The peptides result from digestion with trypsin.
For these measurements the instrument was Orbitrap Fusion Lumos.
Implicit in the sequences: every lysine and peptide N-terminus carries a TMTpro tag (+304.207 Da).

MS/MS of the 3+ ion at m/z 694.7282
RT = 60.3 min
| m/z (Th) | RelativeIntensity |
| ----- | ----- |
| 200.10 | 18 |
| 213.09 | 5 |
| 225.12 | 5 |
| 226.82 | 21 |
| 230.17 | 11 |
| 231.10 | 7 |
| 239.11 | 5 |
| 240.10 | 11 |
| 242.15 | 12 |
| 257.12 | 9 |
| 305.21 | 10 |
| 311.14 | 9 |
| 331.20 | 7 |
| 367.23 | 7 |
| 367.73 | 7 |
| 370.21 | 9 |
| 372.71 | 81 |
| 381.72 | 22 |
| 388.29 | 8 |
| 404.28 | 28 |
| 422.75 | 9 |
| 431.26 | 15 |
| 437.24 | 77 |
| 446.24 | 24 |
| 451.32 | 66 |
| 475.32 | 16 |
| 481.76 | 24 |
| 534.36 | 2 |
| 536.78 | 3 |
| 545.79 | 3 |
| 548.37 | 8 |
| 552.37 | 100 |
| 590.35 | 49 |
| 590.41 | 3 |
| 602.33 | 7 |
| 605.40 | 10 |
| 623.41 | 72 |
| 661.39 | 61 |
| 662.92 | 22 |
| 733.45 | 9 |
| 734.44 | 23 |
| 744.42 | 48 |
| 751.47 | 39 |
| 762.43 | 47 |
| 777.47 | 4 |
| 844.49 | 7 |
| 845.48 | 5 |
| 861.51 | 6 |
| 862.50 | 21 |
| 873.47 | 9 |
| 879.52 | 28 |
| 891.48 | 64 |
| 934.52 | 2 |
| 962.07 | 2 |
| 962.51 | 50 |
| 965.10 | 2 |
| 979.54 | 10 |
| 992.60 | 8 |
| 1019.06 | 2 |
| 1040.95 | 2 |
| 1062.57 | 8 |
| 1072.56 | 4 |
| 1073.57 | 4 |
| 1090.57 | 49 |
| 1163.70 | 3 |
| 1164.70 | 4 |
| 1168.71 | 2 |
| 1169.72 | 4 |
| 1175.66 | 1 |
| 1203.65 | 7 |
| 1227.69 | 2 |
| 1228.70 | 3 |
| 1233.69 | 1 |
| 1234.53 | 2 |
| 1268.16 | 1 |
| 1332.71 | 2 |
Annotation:
y1 451.32
y2 552.37
y3 623.41
y4 751.47
y5 879.52
y6 992.60
b1 404.28
b2 475.32
b3 590.35
b4 661.39
b5 762.43
b6 891.48
b7 962.51
b8 1090.57
b9 1203.65
y2-H2O 534.36
y3-H2O 605.40
y4-H2O 733.45
y4-NH3 734.44
y4-H2O^2 367.23
y5-H2O 861.51
y5-NH3 862.50
y5-H2O^2 431.26
b5-H2O 744.42
b6-H2O 873.47
b8-H2O 1072.56
a7 934.52
a8 1062.57
a9 1175.66
int AQ 200.10
int TE-H2O 213.09
int TE 231.10
int QI 242.15
int QQ 257.12
int QIQ 370.21
cleaved tag 305.21
b8-H2O iso1 1073.57
Rank 1: VADATEAQIQQATK
Estimated confidence: very strong
Modifications: only the fixed ones
Calculated mass: 2081.1614 Da
Explained intensity: 68%
Backbone bonds with an ion: 13 of 13
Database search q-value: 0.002
Cleavage: one end was not made by the enzyme